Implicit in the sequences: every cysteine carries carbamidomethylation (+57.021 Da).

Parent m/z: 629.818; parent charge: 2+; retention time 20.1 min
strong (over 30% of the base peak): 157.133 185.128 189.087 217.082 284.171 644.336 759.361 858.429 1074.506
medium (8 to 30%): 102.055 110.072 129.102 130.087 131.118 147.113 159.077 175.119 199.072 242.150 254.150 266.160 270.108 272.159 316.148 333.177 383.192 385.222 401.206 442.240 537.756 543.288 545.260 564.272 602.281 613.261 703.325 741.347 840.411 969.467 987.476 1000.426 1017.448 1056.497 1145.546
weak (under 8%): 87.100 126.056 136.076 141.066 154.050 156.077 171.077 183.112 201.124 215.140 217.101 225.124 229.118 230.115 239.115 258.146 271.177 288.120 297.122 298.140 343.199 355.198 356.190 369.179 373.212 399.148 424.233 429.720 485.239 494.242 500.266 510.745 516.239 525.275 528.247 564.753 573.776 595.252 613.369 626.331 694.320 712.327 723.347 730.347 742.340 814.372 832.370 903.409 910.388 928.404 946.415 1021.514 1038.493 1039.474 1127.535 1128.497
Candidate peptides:
1. LASEVDTTGTHK, probability 0.99
Modifications: none
Elemental formula: C52H87N15O21
Matched intensity: 78%
Backbone bonds with an ion: 11 of 11
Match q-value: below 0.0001
Protein match: Very long-chain fatty acid transport protein (MEDL_52076, A0A8S3U0H8)
Protein's organism: Mytilus edulis
Marked peaks:
| m/z | ion |
|---|---|
| 102.055 | Imm-E |
| 110.072 | Imm-H |
| 129.102 | y1-H2O |
| 130.087 | y1-NH3 |
| 141.066 | int. AS-H2O |
| 147.113 | y1 |
| 157.133 | a2 |
| 159.077 | int. AS |
| 185.128 | b2 |
| 189.087 | int. SE-CO |
| 199.072 | int. SE-H2O |
| 201.124 | int. EV-CO |
| 217.082 | int. SE |
| 229.118 | int. EV |
| 239.115 | int. TH |
| 254.150 | b3-H2O |
| 266.160 | y2-H2O |
| 270.108 | int. ASE-H2O |
| 272.159 | b3 |
| 284.171 | y2 |
| 288.120 | int. ASE |
| 298.140 | int. SEV-H2O |
| 316.148 | int. SEV |
| 383.192 | b4-H2O |
| 385.222 | y3 |
| 401.206 | b4 |
| 424.233 | y4-H2O |
| 429.720 | y8(2+) |
| 442.240 | y4 |
| 485.239 | y9-H2O(2+) |
| 494.242 | y9(2+) |
| 500.266 | b5 |
| 525.275 | y5-H2O |
| 537.756 | y10(2+) |
| 543.288 | y5 |
| 564.272 | y11-H2O(2+) |
| 626.331 | y6-H2O |
| 644.336 | y6 |
| 741.347 | y7-H2O |
| 742.340 | y7-NH3 |
| 759.361 | y7 |
| 840.411 | y8-H2O |
| 858.429 | y8 |
| 969.467 | y9-H2O |
| 987.476 | y9 |
| 1056.497 | y10-H2O |
| 1074.506 | y10 |
| 1127.535 | y11-H2O |
| 1145.546 | y11 |

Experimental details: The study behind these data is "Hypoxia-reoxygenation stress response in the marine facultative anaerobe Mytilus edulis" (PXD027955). Sampled organism(s): Mytilus edulis. Experimental condition: material: digestive gland mitochondria; extract: phosphoprotein enrichment; treatment: hypoxia-reoxygenation (10 min anoxia, 15 min reoxygenation). The protease used was trypsin. Spectrometer: Q Exactive.